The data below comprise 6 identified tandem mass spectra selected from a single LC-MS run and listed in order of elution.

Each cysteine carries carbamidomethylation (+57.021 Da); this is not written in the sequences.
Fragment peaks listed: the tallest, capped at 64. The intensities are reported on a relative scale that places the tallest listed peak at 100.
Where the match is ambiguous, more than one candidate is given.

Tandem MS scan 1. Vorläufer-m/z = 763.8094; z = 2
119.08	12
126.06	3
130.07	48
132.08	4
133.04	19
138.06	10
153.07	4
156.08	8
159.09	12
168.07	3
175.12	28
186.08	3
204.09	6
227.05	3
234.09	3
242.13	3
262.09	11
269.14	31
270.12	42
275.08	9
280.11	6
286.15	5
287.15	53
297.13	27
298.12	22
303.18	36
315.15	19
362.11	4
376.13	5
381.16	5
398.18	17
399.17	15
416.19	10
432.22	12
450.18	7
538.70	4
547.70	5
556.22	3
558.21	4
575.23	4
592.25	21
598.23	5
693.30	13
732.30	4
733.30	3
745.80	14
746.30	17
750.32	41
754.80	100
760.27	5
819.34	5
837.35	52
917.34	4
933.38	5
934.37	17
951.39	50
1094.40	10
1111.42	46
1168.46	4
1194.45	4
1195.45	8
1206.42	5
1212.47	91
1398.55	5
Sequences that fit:
#1 QWTCNSGTCEQR (0.99)
Calculated mass: 1525.6038 Da | From protein: Lipoprotein (MXAN_7199, Q1CWB1) | Precursor neutral mass: 1525.604 Da
Peaks accounted for: 133.04 (immonium C(cam)), 159.09 (immonium W), 175.12 (y1), 234.09 (TC-CO internal), 262.09 (TC internal), 275.08 (CN internal), 286.15 (y2-NH3), 287.15 (a2), 297.13 (b2-H2O), 298.12 (b2-NH3), 303.18 (y2), 315.15 (b2), 362.11 (CNS internal), 376.13 (TCN internal), 398.18 (b3-H2O), 399.17 (b3-NH3), 416.19 (b3), 432.22 (y3), 547.70 (y9-NH3²⁺), 556.22 (y9²⁺), 558.21 (b4-H2O), 575.23 (y4-NH3), 592.25 (y4), 598.23 (y10-NH3²⁺), 693.30 (y5), 732.30 (y6-H2O), 733.30 (y6-NH3), 750.32 (y6), 754.80 (parent-H2O²⁺), 760.27 (b6-NH3), 819.34 (y7-H2O), 837.35 (y7), 933.38 (y8-H2O), 934.37 (y8-NH3), 951.39 (y8), 1094.40 (y9-NH3), 1111.42 (y9), 1195.45 (y10-NH3), 1206.42 (b10-H2O), 1212.47 (y10), 1398.55 (y11)

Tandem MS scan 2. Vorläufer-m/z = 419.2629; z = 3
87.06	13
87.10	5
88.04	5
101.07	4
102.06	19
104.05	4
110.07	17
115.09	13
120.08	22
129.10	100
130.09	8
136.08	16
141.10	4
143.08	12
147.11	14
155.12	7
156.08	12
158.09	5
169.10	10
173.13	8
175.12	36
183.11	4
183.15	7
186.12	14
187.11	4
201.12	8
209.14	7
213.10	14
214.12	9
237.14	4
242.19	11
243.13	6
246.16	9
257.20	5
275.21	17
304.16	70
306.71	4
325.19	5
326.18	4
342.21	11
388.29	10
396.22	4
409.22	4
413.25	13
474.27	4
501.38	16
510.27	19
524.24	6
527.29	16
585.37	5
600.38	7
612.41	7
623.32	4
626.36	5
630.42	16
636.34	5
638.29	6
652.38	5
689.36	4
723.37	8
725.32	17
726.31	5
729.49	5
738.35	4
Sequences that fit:
#1 KAAAANVELLKK (0.99)
Calculated mass: 1254.7660 Da | From protein: Uncharacterized protein (MXAN_0572, Q1DET2) | Precursor neutral mass: 1254.767 Da
Peaks accounted for: 87.06 (immonium N), 102.06 (immonium E), 129.10 (y1-H2O), 130.09 (y1-NH3), 147.11 (y1), 183.11 (b2-NH3), 214.12 (AAA internal), 257.20 (y2-H2O), 275.21 (y2), 306.71 (y5-H2O²⁺), 325.19 (b4-NH3), 342.21 (b4), 388.29 (y3), 396.22 (b5-NH3), 413.25 (b5), 501.38 (y4), 510.27 (b6-NH3), 527.29 (b6), 612.41 (y5-H2O), 626.36 (b7), 630.42 (y5), 729.49 (y6)

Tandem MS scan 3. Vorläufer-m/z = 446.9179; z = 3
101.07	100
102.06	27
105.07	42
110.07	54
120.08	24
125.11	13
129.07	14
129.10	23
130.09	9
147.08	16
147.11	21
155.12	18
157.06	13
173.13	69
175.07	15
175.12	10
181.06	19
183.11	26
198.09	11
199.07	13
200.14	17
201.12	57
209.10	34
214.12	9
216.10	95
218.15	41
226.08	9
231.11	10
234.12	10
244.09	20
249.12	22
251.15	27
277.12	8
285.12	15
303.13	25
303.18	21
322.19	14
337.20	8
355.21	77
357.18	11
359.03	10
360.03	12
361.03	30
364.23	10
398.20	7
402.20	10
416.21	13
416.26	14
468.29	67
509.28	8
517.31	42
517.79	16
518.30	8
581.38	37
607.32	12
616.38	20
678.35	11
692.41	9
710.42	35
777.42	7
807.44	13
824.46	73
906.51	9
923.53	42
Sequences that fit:
#1 LSSQVNEILHAK (0.99)
Calculated mass: 1337.7303 Da | From protein: Type VI secretion protein (MXAN_4808, Q1D304) | Precursor neutral mass: 1337.732 Da
Peaks accounted for: 101.07 (immonium Q), 102.06 (immonium E), 110.07 (immonium H), 129.10 (y1-H2O), 130.09 (y1-NH3), 147.08 (SS-CO internal), 147.11 (y1), 157.06 (SS-H2O internal), 173.13 (a2), 175.07 (SS internal), 183.11 (b2-H2O), 198.09 (SQ-H2O internal), 200.14 (y2-H2O), 201.12 (b2), 209.10 (HA internal), 214.12 (VN internal), 216.10 (SQ internal), 218.15 (y2), 226.08 (NE-H2O internal), 244.09 (NE internal), 251.15 (LH internal), 285.12 (SSQ-H2O internal), 303.13 (SSQ internal), 322.19 (LHA internal), 337.20 (y3-H2O), 355.21 (y3), 357.18 (NEI internal), 364.23 (ILH internal), 398.20 (b4-H2O), 402.20 (SSQV internal), 416.21 (b4), 468.29 (y4), 517.79 (y9-NH3²⁺), 581.38 (y5), 692.41 (y6-H2O), 710.42 (y6), 807.44 (y7-NH3), 824.46 (y7), 906.51 (y8-NH3), 923.53 (y8)

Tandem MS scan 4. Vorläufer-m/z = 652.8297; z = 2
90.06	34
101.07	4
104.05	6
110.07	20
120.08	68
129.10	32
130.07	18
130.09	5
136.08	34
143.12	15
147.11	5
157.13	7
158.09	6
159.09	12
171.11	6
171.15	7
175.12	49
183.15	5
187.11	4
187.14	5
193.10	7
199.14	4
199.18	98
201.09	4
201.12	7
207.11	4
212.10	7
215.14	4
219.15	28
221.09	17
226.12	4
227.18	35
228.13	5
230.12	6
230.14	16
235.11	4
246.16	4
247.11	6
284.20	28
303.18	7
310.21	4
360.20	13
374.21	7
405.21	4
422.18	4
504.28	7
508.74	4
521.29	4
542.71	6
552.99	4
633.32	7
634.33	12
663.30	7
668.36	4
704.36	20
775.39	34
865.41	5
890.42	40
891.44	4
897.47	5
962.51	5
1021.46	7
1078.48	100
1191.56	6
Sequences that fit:
#1 ILGMDAAEVTER (0.99)
Calculated mass: 1303.6442 Da | From protein: Uncharacterized protein (MXAN_1418, Q1DCE8) | Precursor neutral mass: 1303.645 Da
Peaks accounted for: 104.05 (immonium M), 143.12 (LG-CO internal), 158.09 (y1-NH3), 171.11 (LG internal), 175.12 (y1), 199.18 (a2), 201.09 (AE internal), 201.12 (VT internal), 227.18 (b2), 284.20 (b3), 405.21 (y3), 504.28 (y4), 633.32 (y5), 704.36 (y6), 775.39 (y7), 890.42 (y8), 1021.46 (y9), 1078.48 (y10), 1191.56 (y11)

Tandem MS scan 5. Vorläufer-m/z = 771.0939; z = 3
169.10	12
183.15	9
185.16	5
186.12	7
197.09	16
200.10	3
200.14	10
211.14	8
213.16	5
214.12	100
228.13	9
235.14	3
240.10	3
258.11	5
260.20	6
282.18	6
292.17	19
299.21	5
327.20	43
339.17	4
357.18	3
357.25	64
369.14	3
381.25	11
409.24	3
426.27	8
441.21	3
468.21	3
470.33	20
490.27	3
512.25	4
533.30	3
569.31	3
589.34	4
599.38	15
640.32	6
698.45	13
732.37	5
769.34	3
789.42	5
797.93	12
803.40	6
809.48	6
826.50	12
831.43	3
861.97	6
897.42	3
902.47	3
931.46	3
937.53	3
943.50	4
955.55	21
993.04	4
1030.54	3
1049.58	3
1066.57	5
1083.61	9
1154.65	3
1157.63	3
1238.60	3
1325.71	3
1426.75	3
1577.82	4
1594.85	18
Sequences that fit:
#1 VNIVYKPATGNAQEQVELPLK (0.99)
Calculated mass: 2310.2583 Da | From protein: Type VI secretion system-associated protein (MXAN_4807, Q1D305) | Precursor neutral mass: 2310.260 Da
Peaks accounted for: 169.10 (PA internal), 183.15 (LP-CO internal), 185.16 (IV-CO internal), 186.12 (a2), 197.09 (b2-NH3), 200.10 (AQ internal), 200.14 (NI-CO internal), 211.14 (LP internal), 213.16 (IV internal), 214.12 (b2), 228.13 (NI internal), 240.10 (QE-H2O internal), 258.11 (QE internal), 260.20 (y2), 292.17 (YK internal), 299.21 (a3), 327.20 (b3), 339.17 (EQV-H2O internal), 357.18 (EQV internal), 357.25 (y3), 409.24 (b4-NH3), 426.27 (b4), 441.21 (PATGN internal), 470.33 (y4), 490.27 (NIVY internal), 512.25 (PATGNA internal), 533.30 (y9-H2O²⁺), 569.31 (y10-NH3²⁺), 589.34 (b5), 599.38 (y5), 698.45 (y6), 789.42 (y15-NH3²⁺), 797.93 (y15²⁺), 809.48 (y7-NH3), 826.50 (y7), 861.97 (y16²⁺), 937.53 (y8-H2O), 943.50 (y17²⁺), 955.55 (y8), 993.04 (y18²⁺), 1049.58 (y19²⁺), 1066.57 (y9-NH3), 1083.61 (y9), 1154.65 (y10), 1157.63 (b11), 1325.71 (y12), 1426.75 (y13), 1577.82 (y15-NH3), 1594.85 (y15)

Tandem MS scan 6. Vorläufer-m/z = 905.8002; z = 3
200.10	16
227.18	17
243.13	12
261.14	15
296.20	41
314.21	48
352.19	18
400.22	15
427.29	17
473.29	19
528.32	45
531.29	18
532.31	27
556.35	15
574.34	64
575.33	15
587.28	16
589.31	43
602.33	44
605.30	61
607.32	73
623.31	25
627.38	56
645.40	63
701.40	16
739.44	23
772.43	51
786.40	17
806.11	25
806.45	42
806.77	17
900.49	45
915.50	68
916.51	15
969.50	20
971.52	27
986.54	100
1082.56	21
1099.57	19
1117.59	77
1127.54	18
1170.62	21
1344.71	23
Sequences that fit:
#1 GVSGVWKDLTDNVNLMANNLTAQVR (0.90)
Calculated mass: 2714.3810 Da | From protein: histidine kinase (MXAN_6735, Q1CXM1) | Precursor neutral mass: 2714.379 Da
Peaks accounted for: 400.22 (b5), 473.29 (y4), 574.34 (y5), 607.32 (y11-NH3²⁺), 915.50 (y8), 969.50 (y9-NH3), 986.54 (y9), 1099.57 (y10-H2O), 1117.59 (y10), 1344.71 (y12)

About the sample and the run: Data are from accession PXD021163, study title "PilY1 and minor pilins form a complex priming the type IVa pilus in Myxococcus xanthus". Source organism: Myxococcus xanthus DK 1622. Recorded for this sample: strain: DK1622 derivative. Proteins were cut into peptides with trypsin. Which instrument? Q Exactive.